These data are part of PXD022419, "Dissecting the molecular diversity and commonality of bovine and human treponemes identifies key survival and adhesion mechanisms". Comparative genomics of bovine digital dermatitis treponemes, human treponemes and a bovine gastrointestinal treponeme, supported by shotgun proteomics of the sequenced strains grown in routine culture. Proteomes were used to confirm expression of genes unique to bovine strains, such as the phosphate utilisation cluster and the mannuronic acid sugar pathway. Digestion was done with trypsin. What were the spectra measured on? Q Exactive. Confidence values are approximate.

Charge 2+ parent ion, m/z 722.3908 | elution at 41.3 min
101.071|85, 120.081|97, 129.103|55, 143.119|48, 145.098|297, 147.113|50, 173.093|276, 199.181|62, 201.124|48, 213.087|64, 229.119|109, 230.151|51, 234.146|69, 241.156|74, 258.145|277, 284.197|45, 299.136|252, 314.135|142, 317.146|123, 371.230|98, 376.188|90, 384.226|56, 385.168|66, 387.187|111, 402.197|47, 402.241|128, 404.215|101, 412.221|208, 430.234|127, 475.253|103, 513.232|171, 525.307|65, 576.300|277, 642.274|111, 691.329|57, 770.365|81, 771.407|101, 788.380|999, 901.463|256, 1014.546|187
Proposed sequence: TASGIIIPDTAQEK (almost certain, 99%)
PTMs: none
Elemental formula: C62H106N16O23
Theoretical neutral mass: 1442.7617 Da
Share of listed intensity explained: 82%
From protein: Co-chaperonin GroES (groES, A0AA87NNR8)
Residues: 21-34
Neutral mass: 1442.767 Da
Fragment assignments: 101.07 (imm. Q) | 129.10 (y1-18) | 145.10 (a2) | 147.11 (y1) | 173.09 (b2) | 213.09 (int. PD) | 258.15 (y2-18) | 284.20 (int. GII) | 299.14 (b4-18) | 314.14 (int. PDT) | 317.15 (b4) | 371.23 (int. SGII) | 387.19 (y3-17) | 404.22 (y3) | 412.22 (b5-18) | 430.23 (b5) | 475.25 (y4) | 513.23 (int. PDTAQ) | 525.31 (b6-18) | 576.30 (y5) | 642.27 (int. PDTAQE) | 691.33 (y6) | 770.37 (y7-18) | 788.38 (y7) | 901.46 (y8) | 1014.55 (y9)